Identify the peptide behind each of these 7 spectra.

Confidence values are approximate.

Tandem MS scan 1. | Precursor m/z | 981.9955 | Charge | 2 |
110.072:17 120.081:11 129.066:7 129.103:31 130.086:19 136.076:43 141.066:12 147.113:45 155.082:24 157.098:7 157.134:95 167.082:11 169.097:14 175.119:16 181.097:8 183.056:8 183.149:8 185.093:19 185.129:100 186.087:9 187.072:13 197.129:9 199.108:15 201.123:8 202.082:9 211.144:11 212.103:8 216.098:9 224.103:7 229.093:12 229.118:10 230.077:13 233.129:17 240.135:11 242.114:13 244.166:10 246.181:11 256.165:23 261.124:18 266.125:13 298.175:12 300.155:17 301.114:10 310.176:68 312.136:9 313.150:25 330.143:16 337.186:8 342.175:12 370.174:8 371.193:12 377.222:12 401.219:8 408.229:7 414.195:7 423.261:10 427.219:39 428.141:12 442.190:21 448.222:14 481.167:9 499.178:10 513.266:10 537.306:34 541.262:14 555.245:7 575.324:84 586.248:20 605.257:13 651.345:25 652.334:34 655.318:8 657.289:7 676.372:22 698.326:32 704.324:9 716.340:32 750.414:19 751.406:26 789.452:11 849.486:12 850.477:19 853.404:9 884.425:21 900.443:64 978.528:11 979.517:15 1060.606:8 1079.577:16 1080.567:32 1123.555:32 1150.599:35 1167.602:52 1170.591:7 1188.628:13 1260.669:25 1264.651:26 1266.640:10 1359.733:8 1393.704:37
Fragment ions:
147.113 y1 +K
246.181 y2 +V
377.222 y3 +M
575.324 y5 +PT
676.372 y6 +T
789.452 y7 +L
1188.628 y11
261.124 b2 +YP
605.257 b6
704.324 b7 +V
129.103 y1-H2O
130.086 y1-NH3
330.143 b3-H2O
233.129 a2
136.076 immonium Y
Sequence: YPSGAEVAEGNVLTPTMVK
Reliability: 99%
Modified residues: none
Precursor error: -0.2 ppm
Measured neutral mass: 1961.976 Da

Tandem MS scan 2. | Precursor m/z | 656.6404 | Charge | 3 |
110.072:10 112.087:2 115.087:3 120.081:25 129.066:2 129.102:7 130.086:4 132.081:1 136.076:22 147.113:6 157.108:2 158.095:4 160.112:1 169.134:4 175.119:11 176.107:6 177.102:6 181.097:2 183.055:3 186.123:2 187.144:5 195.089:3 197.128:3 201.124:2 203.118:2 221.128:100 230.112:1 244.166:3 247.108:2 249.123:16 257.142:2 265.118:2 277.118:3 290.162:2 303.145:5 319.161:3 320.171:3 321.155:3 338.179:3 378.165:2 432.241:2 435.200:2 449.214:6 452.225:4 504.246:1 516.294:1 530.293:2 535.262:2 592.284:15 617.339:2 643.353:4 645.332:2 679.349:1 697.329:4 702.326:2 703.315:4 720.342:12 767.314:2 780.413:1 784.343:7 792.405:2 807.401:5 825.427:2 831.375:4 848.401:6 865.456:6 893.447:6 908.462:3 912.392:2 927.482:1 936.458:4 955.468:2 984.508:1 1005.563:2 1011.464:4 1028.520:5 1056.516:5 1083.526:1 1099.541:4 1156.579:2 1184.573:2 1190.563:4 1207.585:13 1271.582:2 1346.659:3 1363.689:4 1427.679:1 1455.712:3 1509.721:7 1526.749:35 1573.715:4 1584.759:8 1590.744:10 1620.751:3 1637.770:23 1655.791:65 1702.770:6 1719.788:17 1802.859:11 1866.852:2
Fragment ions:
175.119 y1 +R
338.179 y2 +Y
452.225 y3 +N
784.343 y6 +QGM(ox)
912.392 y7 +Q
1271.582 y10 +PVY
1427.679 y11 +R
1590.744 y12 +Y
1719.788 y13 +E
1866.852 y14 +F
249.123 b2 +TF
378.165 b3 +E
697.329 b5 +YR
893.447 b7 +PV
1056.516 b8 +Y
1184.573 b9 +Q
157.108 y1-H2O
158.095 y1-NH3
320.171 y2-H2O
321.155 y2-NH3
435.200 y3-NH3
535.262 y4-CH4SO
592.284 y5-CH4SO
720.342 y6-CH4SO
767.314 y6-NH3
848.401 y7-CH4SO
1011.464 y8-CH4SO
1207.585 y10-CH4SO
1363.689 y11-CH4SO
1526.749 y12-CH4SO
1573.715 y12-NH3
1655.791 y13-CH4SO
1702.770 y13-NH3
1802.859 y14-CH4SO
221.128 a2
865.456 a7
1028.520 a8
1156.579 a9
449.214 int EYR
516.294 int YRPV
112.087 immonium R-NH3
120.081 immonium F
136.076 immonium Y
Sequence: TFEYRPVYQQGM(ox)NYR
Reliability: 99%
Modified residues: oxidation on M12
Precursor error: -0.1 ppm
Measured neutral mass: 1966.899 Da

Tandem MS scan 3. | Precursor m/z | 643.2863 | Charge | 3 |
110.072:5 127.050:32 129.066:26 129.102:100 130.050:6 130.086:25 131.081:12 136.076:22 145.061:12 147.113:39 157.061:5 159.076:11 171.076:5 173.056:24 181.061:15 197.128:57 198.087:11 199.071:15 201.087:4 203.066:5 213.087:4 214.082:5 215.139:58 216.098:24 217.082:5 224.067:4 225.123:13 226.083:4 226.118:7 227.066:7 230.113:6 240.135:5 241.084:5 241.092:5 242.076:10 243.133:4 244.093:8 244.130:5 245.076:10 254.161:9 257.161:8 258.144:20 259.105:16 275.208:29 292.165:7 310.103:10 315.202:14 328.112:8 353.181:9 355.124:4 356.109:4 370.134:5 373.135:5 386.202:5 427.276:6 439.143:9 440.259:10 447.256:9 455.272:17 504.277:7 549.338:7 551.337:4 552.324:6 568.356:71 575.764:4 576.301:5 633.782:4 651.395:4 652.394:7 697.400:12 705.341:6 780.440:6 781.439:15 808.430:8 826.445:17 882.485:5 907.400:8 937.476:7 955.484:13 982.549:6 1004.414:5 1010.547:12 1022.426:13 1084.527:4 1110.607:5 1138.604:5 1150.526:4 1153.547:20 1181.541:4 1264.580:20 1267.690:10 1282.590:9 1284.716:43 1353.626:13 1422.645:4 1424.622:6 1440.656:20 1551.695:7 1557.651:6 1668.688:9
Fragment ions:
147.113 y1 +K
275.208 y2 +K
447.256 y4 +GD
576.301 y5 +E
705.341 y6 +E
907.400 y8 +SD
1022.426 y9 +D
1150.526 y10 +K
575.764 y10^2+
1557.651 y13 +DEY
243.133 b2 +EI
129.102 y1-H2O
130.086 y1-NH3
1424.622 y12-H2O
1668.688 y14-NH3
225.123 b2-H2O
353.181 b3-H2O
1004.414 b8-NH3
215.139 a2
355.124 int QDE-H2O
373.135 int QDE
136.076 immonium Y
Sequence: EIQDEYKDSDEEGDKK
Reliability: 99%
Modified residues: none
Precursor error: +2.1 ppm
Measured neutral mass: 1926.837 Da

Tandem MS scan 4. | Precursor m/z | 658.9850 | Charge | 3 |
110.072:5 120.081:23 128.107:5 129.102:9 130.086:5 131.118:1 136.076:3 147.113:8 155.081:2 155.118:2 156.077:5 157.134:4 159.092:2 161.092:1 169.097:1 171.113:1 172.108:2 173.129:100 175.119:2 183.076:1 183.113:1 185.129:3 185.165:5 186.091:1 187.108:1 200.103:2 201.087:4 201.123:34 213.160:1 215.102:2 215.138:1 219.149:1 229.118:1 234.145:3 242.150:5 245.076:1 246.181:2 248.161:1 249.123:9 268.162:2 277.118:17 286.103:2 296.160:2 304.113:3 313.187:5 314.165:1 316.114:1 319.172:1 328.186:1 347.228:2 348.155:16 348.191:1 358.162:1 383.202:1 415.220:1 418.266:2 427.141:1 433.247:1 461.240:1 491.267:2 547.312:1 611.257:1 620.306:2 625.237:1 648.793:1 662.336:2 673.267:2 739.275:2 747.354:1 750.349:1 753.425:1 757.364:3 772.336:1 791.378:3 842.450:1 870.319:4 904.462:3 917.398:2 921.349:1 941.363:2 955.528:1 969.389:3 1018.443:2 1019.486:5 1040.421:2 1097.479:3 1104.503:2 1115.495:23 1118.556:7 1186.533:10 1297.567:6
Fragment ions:
147.113 y1 +K
246.181 y2 +V
491.267 y4 +NM
620.306 y5 +E
757.364 y6 +H
917.398 y7 +C(cam)
1018.443 y8 +T
1115.495 y9 +P
1186.533 y10 +A
201.123 b2 +TV
348.191 b3 +F
129.102 y1-H2O
130.086 y1-NH3
1097.479 y9-H2O
1297.567 y11-NH3
648.793 y11-H2O^2+
183.113 b2-H2O
173.129 a2
157.134 int AL-CO
169.097 int AP
172.108 int QA-CO
183.076 int EA-H2O
185.129 int AL
200.103 int QA
201.087 int EA
242.150 int LQ
249.123 int FE-CO
277.118 int FE
313.187 int ALQ
348.155 int FEA
427.141 int C(cam)HE
461.240 int FEAL
625.237 int PTC(cam)HE
110.072 immonium H
120.081 immonium F
Sequence: TVFEALQAPTC(cam)HENMVK
Reliability: 99%
Modified residues: carbamidomethylation on C11
Precursor error: -0.4 ppm
Measured neutral mass: 1973.933 Da

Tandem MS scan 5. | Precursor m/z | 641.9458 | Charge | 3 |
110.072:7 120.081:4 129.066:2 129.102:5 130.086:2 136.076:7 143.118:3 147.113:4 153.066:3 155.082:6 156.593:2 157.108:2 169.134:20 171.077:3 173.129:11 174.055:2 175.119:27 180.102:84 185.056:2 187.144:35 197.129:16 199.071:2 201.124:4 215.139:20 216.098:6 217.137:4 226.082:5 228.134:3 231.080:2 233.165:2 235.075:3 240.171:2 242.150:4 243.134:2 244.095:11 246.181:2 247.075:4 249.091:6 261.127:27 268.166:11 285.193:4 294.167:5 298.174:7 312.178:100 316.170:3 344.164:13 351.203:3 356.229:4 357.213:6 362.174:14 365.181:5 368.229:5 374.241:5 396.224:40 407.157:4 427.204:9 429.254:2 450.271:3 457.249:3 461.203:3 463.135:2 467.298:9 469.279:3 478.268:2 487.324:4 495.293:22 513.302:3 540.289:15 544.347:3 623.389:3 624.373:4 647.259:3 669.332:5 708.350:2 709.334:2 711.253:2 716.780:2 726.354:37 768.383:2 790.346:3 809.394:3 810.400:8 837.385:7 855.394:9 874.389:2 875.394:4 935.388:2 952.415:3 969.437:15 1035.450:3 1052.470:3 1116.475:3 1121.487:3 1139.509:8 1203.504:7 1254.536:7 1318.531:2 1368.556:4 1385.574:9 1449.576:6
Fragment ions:
175.119 y1 +R
312.178 y2 +H
156.593 y2^2+
427.204 y3 +D
540.289 y4 +L
669.332 y5 +E
726.354 y6 +G
855.394 y7 +E
969.437 y8 +N
1116.475 y9 +M(ox)
1203.504 y10 +S
1318.531 y11 +D
1449.576 y12 +M
261.127 b2 +LM(ox)
362.174 b3 +T
157.108 y1-H2O
294.167 y2-H2O
837.385 y7-H2O
952.415 y8-NH3
1052.470 y9-CH4SO
1139.509 y10-CH4SO
1254.536 y11-CH4SO
1385.574 y12-CH4SO
716.780 y12-NH3^2+
197.129 b2-CH4SO
298.174 b3-CH4SO
344.164 b3-H2O
457.249 b4-H2O
790.346 b7-H2O
461.203 int TIMD
110.072 immonium H
Sequence: LM(ox)TIMDSM(ox)NEGELDHR
Reliability: 99%
Modified residues: oxidation on M2 and oxidation on M8
Precursor error: -0.9 ppm
Measured neutral mass: 1922.816 Da

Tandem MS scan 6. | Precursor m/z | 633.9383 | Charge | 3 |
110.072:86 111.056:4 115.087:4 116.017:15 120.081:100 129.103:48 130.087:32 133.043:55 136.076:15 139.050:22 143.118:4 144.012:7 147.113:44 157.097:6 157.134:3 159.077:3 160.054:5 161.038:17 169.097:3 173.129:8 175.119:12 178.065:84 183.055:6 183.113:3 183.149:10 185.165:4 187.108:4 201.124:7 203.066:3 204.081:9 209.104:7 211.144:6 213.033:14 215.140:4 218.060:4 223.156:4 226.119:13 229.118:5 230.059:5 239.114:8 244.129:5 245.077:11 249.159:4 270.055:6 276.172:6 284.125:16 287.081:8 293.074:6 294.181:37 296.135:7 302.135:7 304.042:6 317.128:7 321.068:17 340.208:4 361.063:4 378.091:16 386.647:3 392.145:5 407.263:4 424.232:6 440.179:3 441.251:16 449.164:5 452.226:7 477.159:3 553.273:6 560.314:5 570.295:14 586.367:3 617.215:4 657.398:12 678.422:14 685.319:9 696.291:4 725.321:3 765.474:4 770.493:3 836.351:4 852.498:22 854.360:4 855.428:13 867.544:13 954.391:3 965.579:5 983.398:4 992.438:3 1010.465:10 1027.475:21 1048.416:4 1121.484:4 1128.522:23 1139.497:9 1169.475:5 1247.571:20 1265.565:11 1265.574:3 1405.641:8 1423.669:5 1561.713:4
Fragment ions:
147.113 y1 +K
294.181 y2 +F
441.251 y3 +F
570.295 y4 +E
685.319 y5 +D
855.428 y7 +GL
1027.475 y9 +GD
1128.522 y10 +T
1265.574 y11 +H
321.068 b2 +C(cam)C(cam)
378.091 b3 +G
477.159 b4 +V
386.647 b7^2+ +SAH
129.103 y1-H2O
130.087 y1-NH3
276.172 y2-H2O
553.273 y4-NH3
1247.571 y11-H2O
1405.641 y13-H2O
1561.713 y15-H2O
617.215 b6-H2O
133.043 a1
293.074 a2
449.164 a4
157.097 int GV
159.077 int SA
169.097 int VS-H2O
187.108 int VS
201.124 int LD-CO
209.104 int AH
218.060 int C(cam)G
226.119 int GVS-H2O
229.118 int LD
239.114 int HT
244.129 int GVS
245.077 int DE
296.135 int SAH
317.128 int C(cam)GV
392.145 int DEF
110.072 immonium H
120.081 immonium F
Sequence: C(cam)C(cam)GVSAHTGDGLDEFFK
Reliability: 99%
Modified residues: carbamidomethylation on C1 and carbamidomethylation on C2
Precursor error: +0.2 ppm
Measured neutral mass: 1898.793 Da

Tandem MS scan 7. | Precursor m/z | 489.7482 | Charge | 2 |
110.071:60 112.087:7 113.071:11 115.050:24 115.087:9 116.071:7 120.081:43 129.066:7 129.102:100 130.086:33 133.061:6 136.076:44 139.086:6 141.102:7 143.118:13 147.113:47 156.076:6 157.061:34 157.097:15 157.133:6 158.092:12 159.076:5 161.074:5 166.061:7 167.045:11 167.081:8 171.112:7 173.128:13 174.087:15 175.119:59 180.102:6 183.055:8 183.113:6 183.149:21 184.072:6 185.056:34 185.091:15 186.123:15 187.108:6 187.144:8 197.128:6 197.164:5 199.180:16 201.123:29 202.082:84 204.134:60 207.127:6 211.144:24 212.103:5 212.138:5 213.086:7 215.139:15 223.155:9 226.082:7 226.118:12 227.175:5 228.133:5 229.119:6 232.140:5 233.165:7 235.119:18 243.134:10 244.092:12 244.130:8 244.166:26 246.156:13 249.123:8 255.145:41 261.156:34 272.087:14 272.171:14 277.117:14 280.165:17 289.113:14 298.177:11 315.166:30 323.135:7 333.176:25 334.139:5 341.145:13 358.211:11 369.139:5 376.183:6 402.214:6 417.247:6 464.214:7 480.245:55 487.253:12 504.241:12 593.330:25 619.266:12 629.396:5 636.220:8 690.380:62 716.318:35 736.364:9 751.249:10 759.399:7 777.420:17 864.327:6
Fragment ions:
147.113 y1 +K
204.134 y2 +G
333.176 y3 +E
480.245 y4 +F
593.330 y5 +L
690.380 y6 +P
777.420 y7 +S
202.082 b2 +SN
289.113 b3 +S
129.102 y1-H2O
130.086 y1-NH3
186.123 y2-H2O
187.108 y2-NH3
315.166 y3-H2O
759.399 y7-H2O
184.072 b2-H2O
185.056 b2-NH3
272.087 b3-NH3
369.139 b4-NH3
174.087 a2
280.165 int SPL-H2O
298.177 int SPL
334.139 int FEG
358.211 int PLF
487.253 int PLFE
120.081 immonium F
Sequence: SNSPLFEGK
Reliability: 99%
Modified residues: none
Precursor error: +0.0 ppm
Measured neutral mass: 977.482 Da

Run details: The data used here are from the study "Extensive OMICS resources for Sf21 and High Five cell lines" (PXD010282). Species listed for the study: Spodoptera frugiperda and Trichoplusia ni. Cleavage enzyme: trypsin. Fragments with a clear isotope pattern were recalculated as singly charged ions.